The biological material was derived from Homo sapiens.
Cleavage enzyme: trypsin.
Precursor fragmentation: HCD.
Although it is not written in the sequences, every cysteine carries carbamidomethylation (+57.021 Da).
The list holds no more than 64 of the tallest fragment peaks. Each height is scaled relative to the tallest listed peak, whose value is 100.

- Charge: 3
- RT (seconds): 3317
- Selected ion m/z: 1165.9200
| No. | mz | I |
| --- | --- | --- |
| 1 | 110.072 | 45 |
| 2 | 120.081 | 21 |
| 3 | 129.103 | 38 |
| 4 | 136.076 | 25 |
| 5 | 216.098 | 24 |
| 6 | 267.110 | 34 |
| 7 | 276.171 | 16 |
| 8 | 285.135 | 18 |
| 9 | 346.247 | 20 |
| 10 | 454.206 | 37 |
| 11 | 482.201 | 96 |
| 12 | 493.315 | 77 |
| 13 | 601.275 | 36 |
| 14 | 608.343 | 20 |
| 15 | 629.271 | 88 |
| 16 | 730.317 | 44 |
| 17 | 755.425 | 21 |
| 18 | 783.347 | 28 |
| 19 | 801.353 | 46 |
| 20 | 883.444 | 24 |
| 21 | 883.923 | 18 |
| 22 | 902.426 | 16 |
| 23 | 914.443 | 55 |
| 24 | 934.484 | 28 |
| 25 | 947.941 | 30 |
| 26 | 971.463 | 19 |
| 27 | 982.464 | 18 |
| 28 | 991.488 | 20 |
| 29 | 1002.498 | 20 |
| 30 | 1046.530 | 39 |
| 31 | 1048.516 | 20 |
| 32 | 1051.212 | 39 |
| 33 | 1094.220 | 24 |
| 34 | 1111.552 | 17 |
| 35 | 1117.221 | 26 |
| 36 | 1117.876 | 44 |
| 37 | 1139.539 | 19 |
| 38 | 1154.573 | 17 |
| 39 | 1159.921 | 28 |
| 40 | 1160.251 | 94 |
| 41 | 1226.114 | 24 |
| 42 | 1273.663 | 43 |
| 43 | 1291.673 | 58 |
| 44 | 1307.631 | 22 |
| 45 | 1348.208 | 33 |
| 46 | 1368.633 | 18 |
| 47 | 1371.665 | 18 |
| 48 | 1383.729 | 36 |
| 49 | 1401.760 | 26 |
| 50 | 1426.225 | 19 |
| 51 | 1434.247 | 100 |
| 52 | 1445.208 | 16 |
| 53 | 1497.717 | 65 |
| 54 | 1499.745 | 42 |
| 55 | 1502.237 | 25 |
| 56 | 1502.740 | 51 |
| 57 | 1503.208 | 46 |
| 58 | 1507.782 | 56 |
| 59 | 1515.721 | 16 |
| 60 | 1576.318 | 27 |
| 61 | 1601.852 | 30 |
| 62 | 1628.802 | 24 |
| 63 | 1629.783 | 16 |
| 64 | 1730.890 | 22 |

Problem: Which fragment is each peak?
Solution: y(3) at 346.25, y(4) at 493.32, y(5) at 608.34, y(8) at 1046.53, y(10) at 1273.66, y(11) at 1401.76, y(15)²⁺ at 934.48, y(21)²⁺ at 1291.67, y(22)²⁺ at 1348.21, y(23)²⁺ at 1383.73, y(24)²⁺ at 1434.25, y(25)²⁺ at 1507.78, y(26)²⁺ at 1576.32, y(26)³⁺ at 1051.21, y(27)³⁺ at 1094.22, b(2) at 216.10, b(4) at 482.20, b(5) at 629.27, b(6) at 730.32, b(7) at 801.35, b(8) at 914.44, b(9) at 971.46, b(12) at 1368.63, b(14) at 1628.80, b(16)²⁺ at 947.94, b(25)²⁺ at 1502.24, y(1)-H2O at 129.10, b(7)-H2O at 783.35, b(17)-H2O²⁺ at 982.46, a(4) at 454.21, a(5) at 601.28, p-H2O³⁺ at 1159.92, p-NH3³⁺ at 1160.25, EH internal at 267.11, FK internal at 276.17, HF internal at 285.14, immonium H at 110.07, immonium F at 120.08, immonium Y at 136.08, b(25)²⁺ isotope at 1502.74

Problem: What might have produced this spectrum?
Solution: SQEHFTALGSFYFLHESLKNIYQFDFKAK
ID confidence: 99%